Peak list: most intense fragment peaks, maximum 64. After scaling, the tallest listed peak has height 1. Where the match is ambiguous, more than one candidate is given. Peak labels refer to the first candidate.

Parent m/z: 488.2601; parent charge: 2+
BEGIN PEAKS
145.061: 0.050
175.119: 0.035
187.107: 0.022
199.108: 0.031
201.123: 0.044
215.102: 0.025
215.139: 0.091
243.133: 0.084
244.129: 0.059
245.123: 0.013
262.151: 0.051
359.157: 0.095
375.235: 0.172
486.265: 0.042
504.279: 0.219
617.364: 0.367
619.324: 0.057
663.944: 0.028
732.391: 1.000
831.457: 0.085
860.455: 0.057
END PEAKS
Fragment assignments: 175.119 [y1] | 262.151 [y2] | 375.235 [y3] | 504.279 [y4] | 617.364 [y5] | 732.391 [y6] | 831.457 [y7] | 145.061 [b2] | 244.129 [b3] | 359.157 [b4] | 245.123 [y2-NH3] | 486.265 [y4-H2O] | 187.107 [internal VD-CO] | 201.123 [internal LS] | 215.102 [internal VD] | 215.139 [internal LE-CO] | 243.133 [internal LE]
Rank 1: SGVDLELSR [0.99]
PTMs: none
Formula: C40H70N12O16
Calculated monoisotopic mass: 974.5033 Da
Mass error: +2.4 ppm
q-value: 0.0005
Measured neutral mass: 974.506 Da
Specificity: one end was not made by the enzyme
Order taken from the database: S1-G2

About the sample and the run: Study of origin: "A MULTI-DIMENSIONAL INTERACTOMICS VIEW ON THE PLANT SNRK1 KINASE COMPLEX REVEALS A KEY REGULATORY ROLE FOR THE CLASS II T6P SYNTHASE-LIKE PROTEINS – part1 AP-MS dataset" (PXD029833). The specimen is from Arabidopsis thaliana. Proteins were proteolysed with trypsin.